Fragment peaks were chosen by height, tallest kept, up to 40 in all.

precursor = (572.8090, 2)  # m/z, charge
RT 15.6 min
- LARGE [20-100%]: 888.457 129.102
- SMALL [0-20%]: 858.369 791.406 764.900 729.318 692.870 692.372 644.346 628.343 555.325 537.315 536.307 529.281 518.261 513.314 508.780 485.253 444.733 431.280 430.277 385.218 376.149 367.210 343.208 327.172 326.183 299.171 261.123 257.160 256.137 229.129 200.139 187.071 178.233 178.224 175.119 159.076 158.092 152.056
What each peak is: 158.092 y1-NH3, 175.119 y1, 200.139 internal AK, 229.129 y2-NH3, 257.160 b3, 261.123 internal PY, 326.183 y3-NH3, 343.208 y3, 376.149 internal PYD, 444.733 y8^2+, 508.780 y9^2+, 513.314 y5, 628.343 y6, 791.406 y7, 888.457 y8
Peptide matches:
- GAKPYDGIPAR [99%]
PTMs: none | Formula: C51H81N15O15 | Precursor error: -0.2 ppm | Intensity explained: 55% | Bonds covered: 7 of 10 | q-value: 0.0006 | Protein: Receptor tyrosine-protein kinase erbB-2 (ERBB2, P04626) | Measured neutral mass: 1143.603 Da | Termini: one end was not made by the enzyme

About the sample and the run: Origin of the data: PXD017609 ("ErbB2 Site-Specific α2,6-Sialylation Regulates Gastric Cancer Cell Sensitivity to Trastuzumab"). In terms of species, the sample is from Homo sapiens. Conditions of this sample: material: ErbB2 immunoprecipitate, gel band. Protease: trypsin. MS instrument: Orbitrap Fusion | fragmentation: HCD.